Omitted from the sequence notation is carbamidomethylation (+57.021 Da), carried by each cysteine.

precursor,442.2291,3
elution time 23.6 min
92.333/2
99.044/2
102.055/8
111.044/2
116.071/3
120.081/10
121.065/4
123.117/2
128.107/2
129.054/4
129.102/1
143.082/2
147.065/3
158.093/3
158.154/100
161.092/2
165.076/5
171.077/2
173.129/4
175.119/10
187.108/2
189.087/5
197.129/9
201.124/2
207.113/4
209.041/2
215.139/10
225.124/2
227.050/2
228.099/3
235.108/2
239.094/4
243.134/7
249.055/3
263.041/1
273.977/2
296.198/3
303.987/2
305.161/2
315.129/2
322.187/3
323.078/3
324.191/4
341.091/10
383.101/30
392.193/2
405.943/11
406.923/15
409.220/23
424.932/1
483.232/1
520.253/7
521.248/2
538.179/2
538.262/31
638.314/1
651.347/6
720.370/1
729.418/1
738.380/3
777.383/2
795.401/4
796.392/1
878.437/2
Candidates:
1) ELVSTGSLESFR, 99%
PTMs: none
Explained intensity: 34%
Precursor neutral mass: 1323.665 Da
Identified fragments: a(1) = 102.055; imm F = 120.081; y(1)-NH3 = 158.093; y(1) = 175.119; a(2) = 215.139; b(2)-H2O = 225.124; b(2) = 243.134; y(2)-NH3 = 305.161; y(2) = 322.187; b(3)-H2O = 324.191; y(3)-NH3 = 392.193; y(3) = 409.220; y(4)-H2O = 520.253; y(4) = 538.262; y(5) = 651.347; y(6)-H2O = 720.370; y(6) = 738.380; y(7)-H2O = 777.383; y(7) = 795.401; y(8)-H2O = 878.437

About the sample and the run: The study sought Arabidopsis apoplastic proteases that cleave bacterial flagellin at the C-terminus of the flg22 epitope. Proteins secreted into submerged culture medium were separated by native two-dimensional electrophoresis, active gel pieces were found with a fluorescence-quenching substrate and identified by in-gel digestion proteomics. Flagellin digests made with medium from wild-type and subtilase mutant plants were compared, and the leaf apoplast proteome was compared with the submerged culture medium proteome. Conditions of this sample: organism: Arabidopsis thaliana; strain: Columbia; material: native 2D gel piece of submerged culture medium; genotype: wild type; medium: B5 liquid medium with 1% sucrose; extract: in-gel Lys-C/trypsin digest. The proteins had been digested by trypsin. Precursors were fragmented using HCD; instrument: Q Exactive.